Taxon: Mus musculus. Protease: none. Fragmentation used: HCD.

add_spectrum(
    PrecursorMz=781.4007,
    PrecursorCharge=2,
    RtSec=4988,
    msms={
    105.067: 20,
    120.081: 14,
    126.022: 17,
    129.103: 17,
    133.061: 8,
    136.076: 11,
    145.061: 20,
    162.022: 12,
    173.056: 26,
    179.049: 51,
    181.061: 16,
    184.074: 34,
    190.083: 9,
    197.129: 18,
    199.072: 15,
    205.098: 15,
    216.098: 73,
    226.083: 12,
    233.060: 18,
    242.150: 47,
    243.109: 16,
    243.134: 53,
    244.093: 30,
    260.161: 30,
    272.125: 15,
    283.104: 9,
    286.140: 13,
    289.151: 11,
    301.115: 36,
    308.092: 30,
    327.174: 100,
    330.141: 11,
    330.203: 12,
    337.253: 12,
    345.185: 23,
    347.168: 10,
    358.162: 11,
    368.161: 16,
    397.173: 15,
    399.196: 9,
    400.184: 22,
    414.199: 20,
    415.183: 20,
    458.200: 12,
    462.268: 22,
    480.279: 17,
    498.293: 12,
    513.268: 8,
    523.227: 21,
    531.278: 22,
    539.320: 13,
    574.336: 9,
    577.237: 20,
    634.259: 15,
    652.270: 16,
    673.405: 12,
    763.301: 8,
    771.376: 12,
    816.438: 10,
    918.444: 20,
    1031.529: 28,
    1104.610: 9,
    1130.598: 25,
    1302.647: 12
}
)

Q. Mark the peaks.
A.
mz,ion
260.16,y2 +QI
531.28,y5 +VGD
1104.61,y11
216.10,b2 +SQ
330.14,b3 +N
458.20,b4 +Q
771.38,b8
918.44,b9 +F
1031.53,b10 +I
1130.60,b11 +V
1302.65,b13 +GD
242.15,y2-H2O
243.13,y2-NH3
358.16,y3-NH3
414.20,y4-H2O
415.18,y4-NH3
513.27,y5-H2O
199.07,b2-NH3
243.11,int QGG
272.13,int VGD
301.12,int GDQ
400.18,int VGDQ
120.08,imm(F)

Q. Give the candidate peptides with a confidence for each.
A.
#1 SQNQGGKAFIVGDQI (prob. 99%)

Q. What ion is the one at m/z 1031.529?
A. m/z 1031.529 corresponds to b10, i.e. the first 10 residues (SQNQGGKAFI), charge 1+.

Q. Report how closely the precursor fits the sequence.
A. Theoretical m/z 781.4021; mass error -1.8 ppm.

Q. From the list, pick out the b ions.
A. b2, b3, b4, b8, b9, b10, b11 and b13.

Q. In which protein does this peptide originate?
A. Glutathione S-transferase P 2 (Gstp2, P46425), residues 135 to 149 (other genes whose proteins hold it: 1).